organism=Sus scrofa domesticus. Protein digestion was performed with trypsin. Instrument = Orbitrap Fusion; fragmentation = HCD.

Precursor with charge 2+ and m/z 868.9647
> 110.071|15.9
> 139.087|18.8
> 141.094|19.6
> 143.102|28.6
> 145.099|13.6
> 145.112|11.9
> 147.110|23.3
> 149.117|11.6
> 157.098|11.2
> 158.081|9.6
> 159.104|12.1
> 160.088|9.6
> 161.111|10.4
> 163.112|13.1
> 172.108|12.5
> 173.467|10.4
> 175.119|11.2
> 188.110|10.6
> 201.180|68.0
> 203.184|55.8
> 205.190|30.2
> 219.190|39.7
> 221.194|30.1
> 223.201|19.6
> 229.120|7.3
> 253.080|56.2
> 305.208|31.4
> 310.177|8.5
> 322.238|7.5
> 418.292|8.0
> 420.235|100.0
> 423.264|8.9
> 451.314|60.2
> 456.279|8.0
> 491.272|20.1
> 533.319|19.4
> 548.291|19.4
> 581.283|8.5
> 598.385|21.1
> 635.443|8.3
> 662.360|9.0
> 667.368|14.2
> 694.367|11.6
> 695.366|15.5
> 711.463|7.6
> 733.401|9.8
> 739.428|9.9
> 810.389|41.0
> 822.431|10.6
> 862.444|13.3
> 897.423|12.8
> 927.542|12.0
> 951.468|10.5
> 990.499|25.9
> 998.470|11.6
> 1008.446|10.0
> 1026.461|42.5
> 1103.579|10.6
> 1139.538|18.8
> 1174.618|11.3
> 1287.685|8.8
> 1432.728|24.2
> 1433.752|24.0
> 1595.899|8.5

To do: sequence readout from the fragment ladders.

With m/z 868.9647 and charge 2+, the precursor has a neutral mass of 1735.915 Da.

y series, read from the C-terminus, beginning at water plus a proton (19.018):
y1 451.314: +432.296 = K(+304.21)
y2 598.385: +147.071 = F
y3 711.463: +113.078 = L/I
y5 927.542: +216.079 = tentatively D + T, or E + S, order unknown
Remainder from the last y ion to MH+: 809.38 = an open gap

The b series goes from the N-terminus, and its starting value is a proton (1.007):
b1 420.235: +419.228 = D with the terminal +304.21
b2 491.272: +71.037 = A
b3 548.291: +57.019 = G
b4 695.366: +147.075 = F
b5 810.389: +115.023 = D
b6 897.423: +87.034 = S
b7 1026.461: +129.038 = E
b8 1139.538: +113.077 = L/I
Final b -> MH+ less water: 579.37 = tentatively F + K(+304.21), order unknown

The matching peptide is [+304.2054]-DAGFDSEIFK[+304.2054]; 1735.924 Da is its calculated mass. These steps cannot tell L from I.

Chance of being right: 0.99
Assigned peaks:
b_1: 420.24
y_1: 451.31
b_7: 1026.46
b_5: 810.39
whole tag: 305.21
y_2: 598.39
b_2: 491.27
b_3: 548.29
b_8: 1139.54
b_4: 695.37
a_4: 667.37
b_6: 897.42
y_5: 927.54
a_7: 998.47
b_7-H2O: 1008.45
y_3: 711.46